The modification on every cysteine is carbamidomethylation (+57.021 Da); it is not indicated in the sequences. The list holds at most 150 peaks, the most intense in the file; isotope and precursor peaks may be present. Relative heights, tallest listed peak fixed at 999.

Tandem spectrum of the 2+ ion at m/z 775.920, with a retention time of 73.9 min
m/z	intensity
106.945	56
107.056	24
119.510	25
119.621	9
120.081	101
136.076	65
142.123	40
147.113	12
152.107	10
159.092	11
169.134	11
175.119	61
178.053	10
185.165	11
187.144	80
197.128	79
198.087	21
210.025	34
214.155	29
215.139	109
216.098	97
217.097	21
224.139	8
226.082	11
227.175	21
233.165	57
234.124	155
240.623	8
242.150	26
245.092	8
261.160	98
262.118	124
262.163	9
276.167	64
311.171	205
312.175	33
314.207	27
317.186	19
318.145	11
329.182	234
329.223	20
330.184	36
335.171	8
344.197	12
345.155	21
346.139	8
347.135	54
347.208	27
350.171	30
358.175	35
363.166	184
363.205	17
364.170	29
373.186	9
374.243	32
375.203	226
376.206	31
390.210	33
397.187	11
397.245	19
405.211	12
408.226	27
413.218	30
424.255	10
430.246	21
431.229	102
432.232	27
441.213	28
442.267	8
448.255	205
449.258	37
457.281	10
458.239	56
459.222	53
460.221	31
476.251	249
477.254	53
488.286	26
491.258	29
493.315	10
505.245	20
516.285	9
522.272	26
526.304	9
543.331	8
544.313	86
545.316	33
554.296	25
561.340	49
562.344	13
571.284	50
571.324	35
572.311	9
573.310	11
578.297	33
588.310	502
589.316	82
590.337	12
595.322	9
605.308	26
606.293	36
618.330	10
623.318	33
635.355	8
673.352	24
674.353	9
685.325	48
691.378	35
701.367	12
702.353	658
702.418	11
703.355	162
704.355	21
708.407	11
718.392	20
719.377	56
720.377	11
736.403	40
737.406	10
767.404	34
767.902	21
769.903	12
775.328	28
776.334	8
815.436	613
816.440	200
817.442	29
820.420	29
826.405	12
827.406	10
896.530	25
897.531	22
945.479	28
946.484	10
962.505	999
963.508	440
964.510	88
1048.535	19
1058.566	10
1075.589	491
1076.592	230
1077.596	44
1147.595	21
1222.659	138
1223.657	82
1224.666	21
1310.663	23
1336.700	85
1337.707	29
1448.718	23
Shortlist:
1. LTNFLFINPTNTR: 0.99
Chemical formula: C71H111N19O20
Cleavages seen: 12 of 12
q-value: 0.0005
Species: Porites lobata
Termini: one end was not made by the enzyme
Fragment annotation: 175.119 [y_1 +R]; 276.167 [y_2 +T]; 390.210 [y_3 +N]; 491.258 [y_4 +T]; 588.310 [y_5 +P]; 702.353 [y_6 +N]; 815.436 [y_7 +I]; 408.226 [y_7^2]; 962.505 [y_8 +F]; 1075.589 [y_9 +L]; 1222.659 [y_10 +F]; 1336.700 [y_11 +N]; 719.377 [y_12^2 +T]; 215.139 [b_2 +LT]; 329.182 [b_3 +N]; 476.251 [b_4 +F]; 736.403 [b_6 +LF]; 373.186 [y_3-NH3]; 571.284 [y_5-NH3]; 685.325 [y_6-NH3]; 945.479 [y_8-NH3]; 1058.566 [y_9-NH3]; 197.128 [b_2-H2O]; 311.171 [b_3-H2O]; 458.239 [b_4-H2O]; 459.222 [b_4-NH3]; 571.324 [b_5-H2O]; 572.311 [b_5-NH3]; 718.392 [b_6-H2O]; 187.144 [a_2]; 448.255 [a_4]; 708.407 [a_6]; 767.404 [prec-NH3^2]; 198.087 [int TN-H2O]; 216.098 [int TN]; 233.165 [int FL-CO]; 234.124 [int NF-CO]; 261.160 [int FL]; 262.118 [int NF]; 345.155 [int TNF-H2O]; 363.166 [int TNF]; 374.243 [int LFI]; 375.203 [int NFL]; 488.286 [int LFIN]; 522.272 [int NFLF]; 120.081 [imm. F]; 262.163 [int FL+i]; 312.175 [b_3-H2O+i]; 330.184 [b_3+i]; 364.170 [int TNF+i]; 376.206 [int NFL+i]; 449.258 [a_4+i]; 460.221 [b_4-NH3+i]; 477.254 [b_4+i]; 589.316 [y_5+i]; 703.355 [y_6+i]; 704.355 [y_6+2i]; 737.406 [b_6+i]; 767.902 [prec-NH3^2+i]; 816.440 [y_7+i]; 817.442 [y_7+2i]; 946.484 [y_8-NH3+i]; 963.508 [y_8+i]; 964.510 [y_8+2i]; 1076.592 [y_9+i]; 1077.596 [y_9+2i]; 1223.657 [y_10+i]; 1224.666 [y_10+2i]; 1337.707 [y_11+i]

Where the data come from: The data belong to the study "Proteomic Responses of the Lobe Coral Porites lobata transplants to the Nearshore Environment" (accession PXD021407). Source organism: Porites lobata. The digestion used trypsin. Acquisition: HCD on Q Exactive.